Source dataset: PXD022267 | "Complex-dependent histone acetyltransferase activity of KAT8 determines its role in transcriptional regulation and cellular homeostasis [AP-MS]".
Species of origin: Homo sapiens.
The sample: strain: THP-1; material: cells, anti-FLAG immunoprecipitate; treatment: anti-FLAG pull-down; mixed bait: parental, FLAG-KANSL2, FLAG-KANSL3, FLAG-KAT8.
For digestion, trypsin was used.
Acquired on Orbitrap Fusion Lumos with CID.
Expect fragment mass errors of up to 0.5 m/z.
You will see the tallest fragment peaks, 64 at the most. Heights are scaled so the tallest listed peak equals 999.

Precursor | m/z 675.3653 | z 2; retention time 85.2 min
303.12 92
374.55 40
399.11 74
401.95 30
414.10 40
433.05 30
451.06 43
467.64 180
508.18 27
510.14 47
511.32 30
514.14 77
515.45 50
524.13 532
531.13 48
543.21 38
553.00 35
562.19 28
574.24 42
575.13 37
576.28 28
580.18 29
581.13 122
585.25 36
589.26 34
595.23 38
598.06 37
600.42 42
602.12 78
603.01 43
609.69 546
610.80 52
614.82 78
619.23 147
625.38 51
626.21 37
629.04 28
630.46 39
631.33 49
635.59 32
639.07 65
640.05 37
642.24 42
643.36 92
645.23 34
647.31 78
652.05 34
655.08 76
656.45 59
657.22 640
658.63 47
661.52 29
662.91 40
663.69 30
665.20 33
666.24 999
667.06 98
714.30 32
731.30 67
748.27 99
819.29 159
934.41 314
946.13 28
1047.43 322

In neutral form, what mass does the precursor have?
Multiplying (m/z − 1.00728) by 2 gives a neutral mass of 1348.716 Da.

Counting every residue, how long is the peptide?
Number of residues: 10.

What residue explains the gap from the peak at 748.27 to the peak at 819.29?
Gap: 71.02 | Match: alanine (A) | Residue mass: 71.04

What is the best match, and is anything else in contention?
[+304.2071]-QSVEADINGL (near certain, 99%)

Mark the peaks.
303.12: y(3), 399.11: y(4)-NH3, 514.14: y(5)-NH3, 531.13: y(5), 585.25: y(6)-NH3, 619.23: b(3), 666.24: prec-H2O++, 714.30: y(7)-NH3, 748.27: b(4), 819.29: b(5), 934.41: b(6), 1047.43: b(7)